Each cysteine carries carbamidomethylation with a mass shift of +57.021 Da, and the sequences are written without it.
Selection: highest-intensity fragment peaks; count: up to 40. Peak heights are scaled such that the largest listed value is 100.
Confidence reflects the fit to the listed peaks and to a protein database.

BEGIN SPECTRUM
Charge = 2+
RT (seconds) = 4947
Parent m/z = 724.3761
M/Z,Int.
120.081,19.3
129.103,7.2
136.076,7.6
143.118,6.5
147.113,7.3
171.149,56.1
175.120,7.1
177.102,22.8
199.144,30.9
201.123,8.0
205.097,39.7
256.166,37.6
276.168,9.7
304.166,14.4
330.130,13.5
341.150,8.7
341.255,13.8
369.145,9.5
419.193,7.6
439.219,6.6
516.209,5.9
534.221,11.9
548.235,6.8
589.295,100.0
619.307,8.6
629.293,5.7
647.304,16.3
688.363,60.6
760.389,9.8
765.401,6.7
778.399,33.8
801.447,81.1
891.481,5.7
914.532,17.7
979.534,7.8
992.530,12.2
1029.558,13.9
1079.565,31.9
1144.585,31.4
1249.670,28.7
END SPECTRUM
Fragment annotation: 120.081 Imm-F, 175.120 y1, 177.102 a2, 205.097 b2, 276.168 y2, 304.166 b3, 330.130 VDD internal, 419.193 b4, 516.209 b5-H2O, 534.221 b5, 589.295 y5, 619.307 a6, 629.293 b6-H2O, 647.304 b6, 688.363 y6, 760.389 b7, 801.447 y7, 914.532 y8, 1029.558 y9, 1144.585 y10
Peptide call: GFVDDIIVPSETR
Estimated confidence: high, 99%
Mods: none
Theoretical neutral mass: 1446.7355 Da
Error: +1.5 ppm
Bonds covered: 9 of 12
Protein match: Propionyl-CoA carboxylase beta chain, mitochondrial (WBGene00113315, A0A2A6BFY4)
Protein positions: 499-511
Species: Pristionchus pacificus
Precursor neutral mass: 1446.738 Da
Stretches of unproven order: G1-F2, P9-E11

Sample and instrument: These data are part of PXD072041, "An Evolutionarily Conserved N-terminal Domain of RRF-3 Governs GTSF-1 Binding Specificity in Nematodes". Organisms in this study: Caenorhabditis briggsae and Pristionchus pacificus. The study tests whether the nematode GTSF-1 binds the RNA-dependent RNA polymerase RRF-3, rather than PIWI, across nematode species, and maps the binding domain. Immunoprecipitation with mass spectrometry of GTSF-1 from gravid adult lysates of C. briggsae and P. pacificus was compared with rabbit IgG control pull-downs or gtsf-1 deletion animals, with 4 biological replicates. Digestion: trypsin. Note that the data were acquired on Q Exactive Plus with HCD fragmentation.